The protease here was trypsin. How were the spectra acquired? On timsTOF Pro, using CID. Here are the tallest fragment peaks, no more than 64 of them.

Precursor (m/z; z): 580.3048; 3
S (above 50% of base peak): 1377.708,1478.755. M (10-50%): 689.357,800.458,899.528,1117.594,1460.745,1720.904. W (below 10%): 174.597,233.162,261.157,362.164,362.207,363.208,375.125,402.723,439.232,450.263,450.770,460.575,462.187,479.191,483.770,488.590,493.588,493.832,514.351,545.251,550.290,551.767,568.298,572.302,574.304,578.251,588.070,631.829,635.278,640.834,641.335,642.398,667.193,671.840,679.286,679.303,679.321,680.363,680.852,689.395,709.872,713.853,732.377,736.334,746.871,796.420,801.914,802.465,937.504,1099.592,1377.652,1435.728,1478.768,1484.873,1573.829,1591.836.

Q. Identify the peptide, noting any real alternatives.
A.
1. FITPYW[+31.9898]VGTEKLPR (90%)

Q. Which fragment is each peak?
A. 1377.708 y11+, 689.357 y11++, 899.528 y8+, 800.458 y7+, 1117.594 y9+, 1460.745 y12-H2O+, 1591.836 y13+, 479.191 PYW[+31.9898] internal, 1478.768 y12+, 261.157 b2+, 641.335 y10++ 13C, 680.852 y11-NH3++, 796.420 y13++, 574.304 parent-H2O+++, 640.834 y10++, 450.263 y8++, 1573.829 y13-H2O+, 680.363 y11-H2O++, 631.829 y10-H2O++, 635.278 PYW[+31.9898]VG internal, 233.162 a2+, 1099.592 y9-H2O+, 493.588 y12+++, 550.290 y9-H2O++, 642.398 y5+, 362.207 b3+